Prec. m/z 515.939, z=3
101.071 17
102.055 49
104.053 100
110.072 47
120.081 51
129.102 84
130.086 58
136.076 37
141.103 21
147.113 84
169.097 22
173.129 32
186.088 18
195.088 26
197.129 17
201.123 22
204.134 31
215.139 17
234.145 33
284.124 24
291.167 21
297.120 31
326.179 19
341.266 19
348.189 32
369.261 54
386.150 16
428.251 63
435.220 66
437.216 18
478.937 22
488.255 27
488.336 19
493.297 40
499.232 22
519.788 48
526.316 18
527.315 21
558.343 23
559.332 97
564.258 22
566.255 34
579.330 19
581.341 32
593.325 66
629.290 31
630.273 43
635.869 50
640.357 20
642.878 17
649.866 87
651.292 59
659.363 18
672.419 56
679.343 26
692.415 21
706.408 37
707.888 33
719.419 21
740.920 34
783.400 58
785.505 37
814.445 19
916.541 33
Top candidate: MPACNIMLLGAQRK
Confidence: confident
Could also be: nothing close
Modified residues: none
Chemical formula: C65H116N20O17S3
Share of listed intensity explained: 30%
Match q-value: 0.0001
Source protein: U4/U6 small nuclear ribonucleoprotein Prp31 (Prpf31, Q8CCF0)
Organism: Mus musculus
Observed mass: 1544.795 Da
Residues whose order the peaks leave open: A3-I6, G10-R13
Matched peaks:
y1 147.113
y5 559.332
y6 672.419
y7 785.505
y8 916.541
y12++ 659.363
y13++ 707.888
b6 630.273
y1-H2O 129.102
y1-NH3 130.086
int(PACN) 386.150
int(PACNI) 499.232
imm. Q 101.071
imm. M 104.053
Likely interfering peptide: RLVPDSDVRFLLSESGSGK (4+, m/z 516.28): y2 204.134, y3 291.167, y4 348.189, b3 369.261, y5 435.220, b5 581.341, y7 651.292, b7 783.400

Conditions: The sample is from Mus musculus. Sample conditions: strain: C57BL/10J; extract: SDS lysate, MED FASP LysC and trypsin digest. Enzyme used for proteolysis: trypsin. Mass spectrometer: Q Exactive HF. Fragmentation method: HCD.